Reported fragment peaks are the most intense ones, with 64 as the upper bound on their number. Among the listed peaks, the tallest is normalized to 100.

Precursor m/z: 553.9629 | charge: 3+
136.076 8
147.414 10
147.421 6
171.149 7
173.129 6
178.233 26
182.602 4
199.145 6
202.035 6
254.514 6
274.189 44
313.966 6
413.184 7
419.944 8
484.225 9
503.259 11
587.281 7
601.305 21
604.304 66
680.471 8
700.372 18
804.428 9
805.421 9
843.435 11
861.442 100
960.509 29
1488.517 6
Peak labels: 274.189: y2 +VR, 503.259: y4 +ND, 604.304: y5 +T, 804.428: y7 +SI, 861.442: y8 +G, 960.509: y9 +V, 601.305: b6, 700.372: b7 +V, 587.281: y5-NH3, 843.435: y8-H2O, 413.184: b4-H2O, 484.225: b5-H2O, 171.149: internal VV-CO, 199.145: internal VV
Call: EGMIAVVVGSITNDVR [90%]
Precursor mass error: +0.4 ppm
Neutral mass: 1658.867 Da

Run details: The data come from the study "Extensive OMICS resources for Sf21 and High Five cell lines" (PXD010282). Species in the dataset: Spodoptera frugiperda and Trichoplusia ni. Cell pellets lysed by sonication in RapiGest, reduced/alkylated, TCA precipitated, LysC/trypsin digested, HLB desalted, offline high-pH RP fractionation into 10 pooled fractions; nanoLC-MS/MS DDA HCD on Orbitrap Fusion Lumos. Recorded for this sample: strain: High Five; material: cells; extract: tryptic peptides, high pH reversed-phase prefractionated; method: MaxQuant Andromeda peak list, HCD FTMS. Cleavage enzyme: trypsin. The peak lists were processed by MaxQuant, which moves fragments of known charge to their 1+ m/z.